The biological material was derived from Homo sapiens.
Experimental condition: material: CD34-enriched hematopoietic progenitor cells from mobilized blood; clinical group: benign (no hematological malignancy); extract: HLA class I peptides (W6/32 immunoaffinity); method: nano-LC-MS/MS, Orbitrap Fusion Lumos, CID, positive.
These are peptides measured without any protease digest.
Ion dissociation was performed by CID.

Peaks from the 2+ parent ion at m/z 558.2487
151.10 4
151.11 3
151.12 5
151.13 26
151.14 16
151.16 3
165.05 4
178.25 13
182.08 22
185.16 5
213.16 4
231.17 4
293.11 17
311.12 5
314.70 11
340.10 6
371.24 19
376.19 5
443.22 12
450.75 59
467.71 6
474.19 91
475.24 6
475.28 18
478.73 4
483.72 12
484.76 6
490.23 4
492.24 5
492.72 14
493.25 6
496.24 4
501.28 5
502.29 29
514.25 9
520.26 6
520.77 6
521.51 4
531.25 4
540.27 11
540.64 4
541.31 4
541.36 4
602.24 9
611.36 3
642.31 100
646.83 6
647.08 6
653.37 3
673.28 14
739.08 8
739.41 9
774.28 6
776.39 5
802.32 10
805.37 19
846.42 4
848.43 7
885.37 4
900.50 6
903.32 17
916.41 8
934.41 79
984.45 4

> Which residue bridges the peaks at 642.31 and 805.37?
That is a gap of 163.06, so it matches tyrosine (Y) (residue mass 163.06).

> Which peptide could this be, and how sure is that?
EAIEAQYEY
How sure: very strong, 99%

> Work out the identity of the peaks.
182.08 y1, 311.12 y2, 474.19 y3, 602.24 y4, 673.28 y5, 802.32 y6, 443.22 b4, 514.25 b5, 642.31 b6, 805.37 b7, 934.41 b8, 293.11 y2-H2O, 496.24 b5-H2O, 916.41 b8-H2O